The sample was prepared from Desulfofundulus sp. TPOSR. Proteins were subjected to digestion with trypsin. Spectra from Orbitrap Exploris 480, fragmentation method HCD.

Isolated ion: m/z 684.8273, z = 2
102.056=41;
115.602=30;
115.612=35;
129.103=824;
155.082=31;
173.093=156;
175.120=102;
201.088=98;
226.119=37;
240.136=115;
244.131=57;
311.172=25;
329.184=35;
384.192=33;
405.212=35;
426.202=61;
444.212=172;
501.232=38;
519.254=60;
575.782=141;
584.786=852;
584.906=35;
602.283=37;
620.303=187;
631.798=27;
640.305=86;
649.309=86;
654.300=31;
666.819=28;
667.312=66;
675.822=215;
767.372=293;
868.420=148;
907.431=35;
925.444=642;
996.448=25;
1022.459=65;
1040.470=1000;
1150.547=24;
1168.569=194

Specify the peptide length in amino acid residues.
12 amino acid residues.

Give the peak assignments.
1040.47 y9+, 584.79 y10++, 925.44 y8+, 767.37 y6+, 675.82 prec-H2O++, 1168.57 y10+, 620.30 y5+, 444.21 b4+, 173.09 a2+, 868.42 y7+, 575.78 y10-H2O++, 175.12 y1+, 201.09 b2+, 640.31 y11-H2O++, 649.31 y11++, 1022.46 y9-H2O+, 426.20 b4-H2O+, 519.25 y4+, 244.13 KD internal, 102.06 immonium E, 501.23 b5+, 602.28 b6+, 329.18 b3+, 405.21 y3+, 907.43 y8-H2O+, 384.19 y6++, 311.17 b3-H2O+, 1150.55 y10-H2O+

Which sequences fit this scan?
AEKDGTFTNTER
Probability correct: 99%
Other contenders: none

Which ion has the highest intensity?
That peak, m/z 1040.470, is y9+: the last 9 residues (DGTFTNTER), charge 1+.

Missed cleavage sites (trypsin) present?
Missed sites: 1, after K3.